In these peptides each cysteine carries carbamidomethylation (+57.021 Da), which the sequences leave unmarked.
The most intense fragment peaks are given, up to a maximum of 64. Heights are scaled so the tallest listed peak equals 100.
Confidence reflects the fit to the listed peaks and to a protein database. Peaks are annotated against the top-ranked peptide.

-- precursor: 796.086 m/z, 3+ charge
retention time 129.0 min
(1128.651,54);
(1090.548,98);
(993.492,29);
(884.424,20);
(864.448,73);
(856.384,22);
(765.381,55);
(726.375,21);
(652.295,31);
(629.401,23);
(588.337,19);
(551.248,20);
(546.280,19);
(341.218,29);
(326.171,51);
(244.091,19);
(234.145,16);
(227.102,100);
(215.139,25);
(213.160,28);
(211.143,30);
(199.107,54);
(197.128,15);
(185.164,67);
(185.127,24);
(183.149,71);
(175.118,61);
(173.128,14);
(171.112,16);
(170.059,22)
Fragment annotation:
* 185.164 = a2
* 213.160 = b2
* 234.145 = y2
* 326.171 = int. PEV
* 341.218 = int. LGIG
* 551.248 = y5
* 652.295 = y6
* 765.381 = y7
* 864.448 = y8
* 993.492 = y9
* 1090.548 = y10
First choice: VISLGIGDTTEPIPEVITDAMSK (0.90)
Molecular formula: C104H176N24O37S
Explained intensity: 44%
Bond coverage: 8 of 22
Precursor neutral mass: 2385.236 Da
Order not fixed by the main ion series: V1-I2, S3-I13, D19-M21, S22-K23

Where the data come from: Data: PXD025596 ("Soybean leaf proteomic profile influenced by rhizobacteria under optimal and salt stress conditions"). The analysed material came from Glycine max. The sample: material: leaf; setting: growth chamber, vermiculite; time: 28 days after planting. The proteins had been digested by trypsin. MS used: Q Exactive HF.